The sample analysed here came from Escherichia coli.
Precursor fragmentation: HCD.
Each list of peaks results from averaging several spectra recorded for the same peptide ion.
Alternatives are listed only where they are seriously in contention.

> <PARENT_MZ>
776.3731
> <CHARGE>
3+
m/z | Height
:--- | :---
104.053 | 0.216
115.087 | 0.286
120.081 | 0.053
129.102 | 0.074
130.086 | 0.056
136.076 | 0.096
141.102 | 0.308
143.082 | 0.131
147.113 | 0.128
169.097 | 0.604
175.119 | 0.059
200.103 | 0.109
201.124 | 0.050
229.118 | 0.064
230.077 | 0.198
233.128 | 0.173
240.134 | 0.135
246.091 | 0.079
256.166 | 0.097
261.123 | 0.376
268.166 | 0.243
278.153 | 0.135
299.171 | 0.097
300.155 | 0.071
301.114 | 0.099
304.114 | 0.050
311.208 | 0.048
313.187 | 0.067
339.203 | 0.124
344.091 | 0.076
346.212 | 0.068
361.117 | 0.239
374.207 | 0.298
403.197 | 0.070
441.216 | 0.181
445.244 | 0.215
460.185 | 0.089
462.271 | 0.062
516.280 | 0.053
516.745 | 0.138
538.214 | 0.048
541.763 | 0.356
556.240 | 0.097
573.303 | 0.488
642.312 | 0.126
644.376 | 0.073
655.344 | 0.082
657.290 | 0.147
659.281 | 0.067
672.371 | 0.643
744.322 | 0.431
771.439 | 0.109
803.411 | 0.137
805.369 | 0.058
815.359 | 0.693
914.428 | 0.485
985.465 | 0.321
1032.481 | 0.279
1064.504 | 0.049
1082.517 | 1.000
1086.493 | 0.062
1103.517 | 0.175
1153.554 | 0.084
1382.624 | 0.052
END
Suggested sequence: (carb)-VPYIAQVMNDAPAVASTDYMK 99%
Cleavages seen: 16 of 20 | Protein: Pyruvate dehydrogenase E1 component (aceE, P0AFG8) | Location: 786-806 | Protein's organism: Escherichia coli | Stretches of unproven order: A5-M8, N9-D10
Ion assignments:
147.113	y1
278.153	y2
441.216	y3
556.240	y4
657.290	y5
744.322	y6
815.359	y7
914.428	y8
985.465	y9
1082.517	y10
541.763	y10^2+
1153.554	y11
1382.624	y13
642.312	y18^3+
143.082	b1
240.134	b2
403.197	b3
516.280	b4
129.102	y1-H2O
130.086	y1-NH3
261.123	y2-NH3
1064.504	y10-H2O
115.087	a1
141.102	internal AP-CO
169.097	internal AP
200.103	internal AQ
230.077	internal ND
246.091	internal MN
268.166	internal PAV
299.171	internal AQV
301.114	internal NDA
304.114	internal STD
313.187	internal IAQ
339.203	internal APAV
361.117	internal MND
374.207	internal PYI
445.244	internal PYIA
460.185	internal VMND
573.303	internal PYIAQ
672.371	internal PYIAQV
104.053	imm(M)
136.076	imm(Y)